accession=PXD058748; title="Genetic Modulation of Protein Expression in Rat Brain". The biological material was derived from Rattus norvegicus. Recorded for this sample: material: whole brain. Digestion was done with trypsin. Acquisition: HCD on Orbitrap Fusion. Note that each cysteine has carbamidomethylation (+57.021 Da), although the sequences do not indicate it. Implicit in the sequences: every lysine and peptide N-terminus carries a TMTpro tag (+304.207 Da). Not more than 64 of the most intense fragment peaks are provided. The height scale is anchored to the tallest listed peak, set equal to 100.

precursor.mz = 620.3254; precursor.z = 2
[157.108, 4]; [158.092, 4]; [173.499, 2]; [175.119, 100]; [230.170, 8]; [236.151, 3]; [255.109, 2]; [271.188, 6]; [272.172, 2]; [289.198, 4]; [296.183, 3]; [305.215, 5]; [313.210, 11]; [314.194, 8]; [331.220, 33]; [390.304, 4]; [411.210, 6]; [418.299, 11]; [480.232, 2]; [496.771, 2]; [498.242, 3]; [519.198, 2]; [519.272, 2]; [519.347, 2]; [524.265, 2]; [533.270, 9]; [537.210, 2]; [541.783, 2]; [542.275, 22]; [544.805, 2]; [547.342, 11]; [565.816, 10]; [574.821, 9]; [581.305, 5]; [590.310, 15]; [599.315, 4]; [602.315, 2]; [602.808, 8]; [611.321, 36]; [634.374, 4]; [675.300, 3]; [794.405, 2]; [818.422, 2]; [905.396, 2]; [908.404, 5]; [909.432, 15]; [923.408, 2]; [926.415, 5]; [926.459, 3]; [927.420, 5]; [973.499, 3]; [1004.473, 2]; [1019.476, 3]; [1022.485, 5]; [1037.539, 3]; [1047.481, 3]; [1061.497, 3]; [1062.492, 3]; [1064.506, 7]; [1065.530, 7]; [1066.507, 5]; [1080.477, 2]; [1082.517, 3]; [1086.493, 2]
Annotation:
- y1-H2O, 157.108
- y1-NH3, 158.092
- y1, 175.119
- tag ion, 305.215
- y2-H2O, 313.210
- y2-NH3, 314.194
- y2, 331.220
- a1, 390.304
- b1, 418.299
- int(SCDR), 519.198
- a2, 519.347
- b6-H2O(2+), 524.265
- b6(2+), 533.270
- b2, 547.342
- parent-H2O(2+), 611.321
- b3, 634.374
- y5-H2O, 675.300
- b4, 794.405
- b5, 909.432
- a6, 1037.539
- b6, 1065.530
Likeliest peptide: LESCDRR
How sure: 98%
Mods: only the fixed ones | Elemental formula: C43[13C]7H87N15[15N]2O17S | Precursor mass error: +0.0 ppm | Backbone bonds with an ion: 6 of 6 | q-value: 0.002 | Source protein: Cytochrome b-c1 complex subunit 6, mitochondrial (Uqcrh, Q5M9I5) | Organism: Rattus norvegicus | Observed mass: 1238.636 Da | Order not fixed by the main ion series: none